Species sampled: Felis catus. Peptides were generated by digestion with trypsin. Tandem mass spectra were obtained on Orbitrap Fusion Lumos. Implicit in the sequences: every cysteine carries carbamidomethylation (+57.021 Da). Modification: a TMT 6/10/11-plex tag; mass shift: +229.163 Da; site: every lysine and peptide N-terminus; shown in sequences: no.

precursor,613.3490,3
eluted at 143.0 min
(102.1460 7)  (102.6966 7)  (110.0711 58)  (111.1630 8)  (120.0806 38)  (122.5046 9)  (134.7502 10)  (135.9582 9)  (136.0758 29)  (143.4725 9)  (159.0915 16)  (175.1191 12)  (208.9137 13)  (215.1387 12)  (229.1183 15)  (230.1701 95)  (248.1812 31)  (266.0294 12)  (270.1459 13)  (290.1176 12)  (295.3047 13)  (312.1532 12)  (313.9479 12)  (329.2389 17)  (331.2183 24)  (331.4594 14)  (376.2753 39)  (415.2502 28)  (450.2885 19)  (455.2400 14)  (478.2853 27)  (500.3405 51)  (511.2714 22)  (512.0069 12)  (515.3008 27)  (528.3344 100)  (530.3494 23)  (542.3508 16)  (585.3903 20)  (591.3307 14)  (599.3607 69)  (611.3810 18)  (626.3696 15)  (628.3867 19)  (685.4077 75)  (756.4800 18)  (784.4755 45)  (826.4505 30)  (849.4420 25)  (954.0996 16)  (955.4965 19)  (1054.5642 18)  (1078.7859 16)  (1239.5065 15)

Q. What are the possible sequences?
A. GDLIGVVETLTHQAR
Match confidence: 99%
Not ruled out: n/a

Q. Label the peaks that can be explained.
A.
110.0711 → immonium H
175.1191 → y1
230.1701 → intact tag
511.2714 → y4
515.3008 → b3
628.3867 → b4
685.4077 → b5
756.4800 → a6
784.4755 → b6
826.4505 → y7
955.4965 → y8
1054.5642 → y9

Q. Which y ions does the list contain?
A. y1, y4, y7, y8 and y9.

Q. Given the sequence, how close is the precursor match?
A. -0.5 ppm, based on a calculated m/z of 613.3493.